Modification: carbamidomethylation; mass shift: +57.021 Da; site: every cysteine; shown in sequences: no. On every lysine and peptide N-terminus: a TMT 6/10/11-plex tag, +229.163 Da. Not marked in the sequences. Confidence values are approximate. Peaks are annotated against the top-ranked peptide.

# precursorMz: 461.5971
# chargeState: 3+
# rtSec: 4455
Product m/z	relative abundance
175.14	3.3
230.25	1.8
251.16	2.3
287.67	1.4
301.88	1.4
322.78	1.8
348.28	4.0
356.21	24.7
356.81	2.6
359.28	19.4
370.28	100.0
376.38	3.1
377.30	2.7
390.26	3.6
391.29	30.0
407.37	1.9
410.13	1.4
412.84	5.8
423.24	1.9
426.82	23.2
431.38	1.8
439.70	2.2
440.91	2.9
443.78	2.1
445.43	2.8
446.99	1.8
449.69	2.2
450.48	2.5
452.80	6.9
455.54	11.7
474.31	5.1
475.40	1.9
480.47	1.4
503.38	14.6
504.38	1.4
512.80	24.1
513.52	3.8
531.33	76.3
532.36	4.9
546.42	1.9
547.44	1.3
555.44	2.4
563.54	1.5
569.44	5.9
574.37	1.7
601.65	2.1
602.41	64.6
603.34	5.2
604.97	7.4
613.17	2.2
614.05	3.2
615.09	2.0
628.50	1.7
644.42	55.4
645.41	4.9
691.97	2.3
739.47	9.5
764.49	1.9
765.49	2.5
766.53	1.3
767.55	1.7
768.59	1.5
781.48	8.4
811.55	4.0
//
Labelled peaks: y1 = 175.14; y3 = 359.28; y4 = 474.31; y5 = 531.33; y6 = 644.42; y7 = 781.48; y7++ = 391.29; y8++ = 440.91; b1 = 390.26; b2 = 503.38; b3 = 602.41; b4 = 739.47; b4++ = 370.28; b5++ = 426.82; b6++ = 455.54; b7++ = 512.80; b8++ = 569.44; b9++ = 604.97; b2 isotope = 504.38; y5 isotope = 532.36; b3 isotope = 603.34; y6 isotope = 645.41
Candidates:
#1 CLVHLGDIAR: very strong
Modifications: only the fixed ones; Molecular formula: C57[13C]4H104N17[15N]O16S; Theoretical neutral mass: 1381.7703 Da; Species: Homo sapiens; Measured neutral mass: 1381.769 Da; Specificity: one end was not made by the enzyme

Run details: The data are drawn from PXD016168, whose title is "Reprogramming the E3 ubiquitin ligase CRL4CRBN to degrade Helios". Derived from Homo sapiens. Urea lysis, reduction/alkylation, methanol/chloroform precipitation, LysC/trypsin digestion, TMT 11-plex labelling, high-pH reversed-phase fractionation into 24 pooled fractions; nanoLC 190 min gradient on Orbitrap Fusion Lumos. Proteins were proteolysed with trypsin. Peptides were fragmented with CID and the spectra were recorded on Orbitrap Fusion Lumos. Fragments were measured at unit resolution, so match them within 0.5 m/z.